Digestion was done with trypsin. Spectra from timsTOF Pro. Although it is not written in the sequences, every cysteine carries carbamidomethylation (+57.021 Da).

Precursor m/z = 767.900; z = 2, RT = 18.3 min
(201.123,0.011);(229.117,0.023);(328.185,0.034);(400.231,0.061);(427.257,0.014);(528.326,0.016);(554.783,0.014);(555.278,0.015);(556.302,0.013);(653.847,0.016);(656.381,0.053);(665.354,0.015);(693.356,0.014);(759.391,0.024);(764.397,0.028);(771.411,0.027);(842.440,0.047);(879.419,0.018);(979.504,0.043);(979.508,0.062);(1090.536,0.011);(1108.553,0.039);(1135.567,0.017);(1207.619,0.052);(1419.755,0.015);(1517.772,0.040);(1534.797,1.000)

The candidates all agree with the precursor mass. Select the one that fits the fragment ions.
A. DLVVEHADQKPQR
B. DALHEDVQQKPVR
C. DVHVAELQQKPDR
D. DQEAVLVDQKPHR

A, sequence DLVVEHADQKPQR.

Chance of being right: 99%
Fragment assignments: 201.12 (a2) | 229.12 (b2) | 328.19 (b3) | 400.23 (y3) | 427.26 (b4) | 528.33 (y4) | 554.78 (y9++) | 556.30 (b5) | 653.85 (y11++) | 656.38 (y5) | 693.36 (b6) | 759.39 (precursor-NH3++) | 764.40 (b7) | 771.41 (y6) | 842.44 (y7) | 879.42 (b8) | 979.51 (y8) | 1090.54 (y9-H2O) | 1108.55 (y9) | 1135.57 (b10) | 1207.62 (y10) | 1419.76 (y12) | 1534.80 (precursor)